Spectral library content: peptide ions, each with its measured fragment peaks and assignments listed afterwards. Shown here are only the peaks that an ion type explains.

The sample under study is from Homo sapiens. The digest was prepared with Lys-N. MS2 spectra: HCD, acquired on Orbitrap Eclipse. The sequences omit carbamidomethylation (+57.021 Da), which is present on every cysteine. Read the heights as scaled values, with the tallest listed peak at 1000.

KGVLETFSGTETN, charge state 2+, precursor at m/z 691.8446
120.081,150 = imm. F
133.060,1000 = y_1
213.087,231 = internal ET-H2O
216.097,139 = y_2-H2O
217.081,274 = y_2-NH3
231.097,135 = internal ET
234.107,741 = y_2
398.273,151 = b_4
501.761,132 = b_10-H2O++
527.317,193 = b_5
590.244,122 = y_6-H2O
628.366,189 = b_6
757.417,122 = b_7-H2O
775.433,436 = b_7
862.460,273 = b_8
919.486,305 = b_9
1020.533,353 = b_10
1149.575,507 = b_11
1250.622,119 = b_12
Confidence: 0.99